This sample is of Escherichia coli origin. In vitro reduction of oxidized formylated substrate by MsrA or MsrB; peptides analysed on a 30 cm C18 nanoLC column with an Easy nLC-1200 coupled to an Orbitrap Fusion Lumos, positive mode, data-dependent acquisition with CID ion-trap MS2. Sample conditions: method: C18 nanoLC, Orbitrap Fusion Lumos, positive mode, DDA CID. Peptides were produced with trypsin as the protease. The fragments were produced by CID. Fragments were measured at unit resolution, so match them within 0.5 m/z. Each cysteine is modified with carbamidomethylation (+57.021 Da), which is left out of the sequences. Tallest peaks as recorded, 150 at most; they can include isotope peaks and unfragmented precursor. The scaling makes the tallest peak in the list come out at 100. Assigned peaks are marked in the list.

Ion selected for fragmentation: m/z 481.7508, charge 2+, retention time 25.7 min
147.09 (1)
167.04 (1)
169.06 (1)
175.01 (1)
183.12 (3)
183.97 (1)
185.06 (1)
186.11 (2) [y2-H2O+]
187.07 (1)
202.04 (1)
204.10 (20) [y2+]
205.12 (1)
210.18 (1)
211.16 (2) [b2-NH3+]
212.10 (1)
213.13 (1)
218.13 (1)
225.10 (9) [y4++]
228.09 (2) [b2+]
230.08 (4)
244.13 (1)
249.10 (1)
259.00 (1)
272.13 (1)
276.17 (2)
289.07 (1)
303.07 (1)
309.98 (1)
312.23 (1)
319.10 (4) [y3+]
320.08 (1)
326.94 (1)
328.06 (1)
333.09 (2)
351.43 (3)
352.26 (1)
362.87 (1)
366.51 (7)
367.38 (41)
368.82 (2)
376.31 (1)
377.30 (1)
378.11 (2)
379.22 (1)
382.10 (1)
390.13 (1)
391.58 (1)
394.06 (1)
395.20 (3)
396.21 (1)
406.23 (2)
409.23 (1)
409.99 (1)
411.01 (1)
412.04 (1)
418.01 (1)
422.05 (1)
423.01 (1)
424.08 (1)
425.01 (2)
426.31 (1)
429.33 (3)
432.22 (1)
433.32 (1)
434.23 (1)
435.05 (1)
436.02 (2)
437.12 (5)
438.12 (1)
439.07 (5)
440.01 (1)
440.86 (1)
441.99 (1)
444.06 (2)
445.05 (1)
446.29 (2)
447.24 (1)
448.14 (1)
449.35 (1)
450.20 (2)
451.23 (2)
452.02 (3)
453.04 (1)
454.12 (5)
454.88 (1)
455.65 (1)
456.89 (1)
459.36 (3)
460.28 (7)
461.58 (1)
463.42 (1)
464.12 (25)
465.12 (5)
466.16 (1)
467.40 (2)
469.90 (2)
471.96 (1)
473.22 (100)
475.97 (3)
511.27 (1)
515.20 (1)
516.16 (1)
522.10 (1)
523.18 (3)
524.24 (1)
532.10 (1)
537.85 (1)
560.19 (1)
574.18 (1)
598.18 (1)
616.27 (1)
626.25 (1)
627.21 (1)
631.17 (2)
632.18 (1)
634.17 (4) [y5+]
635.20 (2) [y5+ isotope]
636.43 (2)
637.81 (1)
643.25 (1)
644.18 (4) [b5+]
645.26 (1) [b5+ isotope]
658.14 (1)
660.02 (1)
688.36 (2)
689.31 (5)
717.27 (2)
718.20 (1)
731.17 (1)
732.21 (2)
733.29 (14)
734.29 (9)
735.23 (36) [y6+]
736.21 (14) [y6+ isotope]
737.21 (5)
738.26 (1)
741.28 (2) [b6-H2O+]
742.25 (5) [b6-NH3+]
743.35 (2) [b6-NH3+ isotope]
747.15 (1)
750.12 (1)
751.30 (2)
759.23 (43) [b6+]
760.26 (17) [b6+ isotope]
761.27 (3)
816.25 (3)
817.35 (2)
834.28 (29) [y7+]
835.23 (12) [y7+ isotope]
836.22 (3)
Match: KVTWEDGK
Posterior probability: 0.99
Modifications: none
Molecular formula: C43H67N11O14
Backbone bonds with an ion: 6 of 7
Observed mass: 961.487 Da
Residues whose order the peaks leave open: G7-K8